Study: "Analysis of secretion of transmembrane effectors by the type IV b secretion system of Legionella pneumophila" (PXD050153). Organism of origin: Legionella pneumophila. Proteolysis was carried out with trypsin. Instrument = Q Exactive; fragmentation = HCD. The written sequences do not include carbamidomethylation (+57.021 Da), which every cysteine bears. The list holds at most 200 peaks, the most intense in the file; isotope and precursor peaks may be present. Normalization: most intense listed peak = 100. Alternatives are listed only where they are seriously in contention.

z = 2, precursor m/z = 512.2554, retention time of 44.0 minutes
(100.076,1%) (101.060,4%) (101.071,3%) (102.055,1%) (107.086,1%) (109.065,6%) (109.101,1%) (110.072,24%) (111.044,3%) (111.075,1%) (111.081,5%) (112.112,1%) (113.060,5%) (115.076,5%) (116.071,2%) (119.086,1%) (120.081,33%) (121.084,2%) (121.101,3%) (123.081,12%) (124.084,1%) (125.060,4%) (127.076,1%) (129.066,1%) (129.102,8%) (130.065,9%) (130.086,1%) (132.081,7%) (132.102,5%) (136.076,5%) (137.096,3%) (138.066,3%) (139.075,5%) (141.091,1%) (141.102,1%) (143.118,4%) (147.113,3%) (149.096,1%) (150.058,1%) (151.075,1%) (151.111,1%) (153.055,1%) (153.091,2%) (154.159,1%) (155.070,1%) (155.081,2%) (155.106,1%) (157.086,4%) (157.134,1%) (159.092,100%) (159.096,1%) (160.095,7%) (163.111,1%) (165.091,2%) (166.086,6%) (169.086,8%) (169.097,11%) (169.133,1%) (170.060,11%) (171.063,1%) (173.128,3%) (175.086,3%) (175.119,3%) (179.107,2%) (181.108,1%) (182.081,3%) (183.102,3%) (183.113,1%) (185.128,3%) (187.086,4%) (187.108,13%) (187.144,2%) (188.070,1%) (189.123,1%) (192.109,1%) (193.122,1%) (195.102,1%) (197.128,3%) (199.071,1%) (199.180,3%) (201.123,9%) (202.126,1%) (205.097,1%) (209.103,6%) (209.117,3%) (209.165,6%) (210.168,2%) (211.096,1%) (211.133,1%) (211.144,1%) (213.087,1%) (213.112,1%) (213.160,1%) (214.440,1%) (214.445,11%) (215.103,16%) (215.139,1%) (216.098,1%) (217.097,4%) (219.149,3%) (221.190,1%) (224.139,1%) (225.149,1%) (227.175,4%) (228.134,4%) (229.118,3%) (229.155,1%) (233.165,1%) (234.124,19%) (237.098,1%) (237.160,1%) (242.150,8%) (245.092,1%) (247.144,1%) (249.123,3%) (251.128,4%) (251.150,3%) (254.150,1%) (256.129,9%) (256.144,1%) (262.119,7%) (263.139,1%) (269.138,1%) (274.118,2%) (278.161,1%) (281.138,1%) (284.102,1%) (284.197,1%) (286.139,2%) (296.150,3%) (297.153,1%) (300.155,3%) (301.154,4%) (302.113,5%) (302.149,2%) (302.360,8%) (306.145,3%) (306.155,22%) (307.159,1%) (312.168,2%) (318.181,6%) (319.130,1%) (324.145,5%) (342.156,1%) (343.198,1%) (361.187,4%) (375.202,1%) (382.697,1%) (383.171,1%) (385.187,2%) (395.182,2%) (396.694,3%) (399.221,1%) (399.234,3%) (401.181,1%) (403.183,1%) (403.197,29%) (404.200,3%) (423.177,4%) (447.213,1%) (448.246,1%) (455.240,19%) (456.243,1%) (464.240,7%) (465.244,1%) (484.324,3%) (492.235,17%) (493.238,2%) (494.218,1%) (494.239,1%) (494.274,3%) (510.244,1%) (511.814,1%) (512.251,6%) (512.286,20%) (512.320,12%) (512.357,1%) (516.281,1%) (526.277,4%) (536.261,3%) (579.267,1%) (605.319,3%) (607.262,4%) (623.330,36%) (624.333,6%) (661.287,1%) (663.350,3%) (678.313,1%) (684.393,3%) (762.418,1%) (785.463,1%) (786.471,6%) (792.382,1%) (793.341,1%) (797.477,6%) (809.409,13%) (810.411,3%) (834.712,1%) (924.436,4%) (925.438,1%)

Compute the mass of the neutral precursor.
1022.496 Da [(m/z − 1.00728) × 2].

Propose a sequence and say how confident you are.
VDWPAHWL
Confidence: 99%
Competing matches: none

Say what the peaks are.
[(110.07, "immonium H"), (111.08, "immonium H isotope"), (132.10, "y1"), (159.09, "immonium W"), (160.10, "immonium W isotope"), (187.11, "a2"), (215.10, "b2"), (306.16, "internal PAH"), (307.16, "internal PAH isotope"), (312.17, "y5²⁺"), (318.18, "y2"), (383.17, "b3-H2O"), (395.18, "internal AHW"), (401.18, "b3"), (455.24, "y3"), (456.24, "y3 isotope"), (492.24, "internal WPAH"), (493.24, "internal WPAH isotope"), (494.24, "internal WPAH 2nd isotope"), (526.28, "y4"), (623.33, "y5"), (624.33, "y5 isotope"), (809.41, "y6"), (810.41, "y6 isotope"), (924.44, "y7"), (925.44, "y7 isotope")]

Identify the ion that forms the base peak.
What appears at m/z 159.092 is immonium W, namely the immonium ion of tryptophan.

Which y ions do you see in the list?
y1, y2, y3, y4, y5, y6 and y7.

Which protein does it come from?
Zinc metalloprotease (rseP, A0AAN5PJN1), residues 332 to 339 (shared; other genes: 1).

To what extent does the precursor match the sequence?
Calculated m/z: 512.2560; error: -1.1 ppm.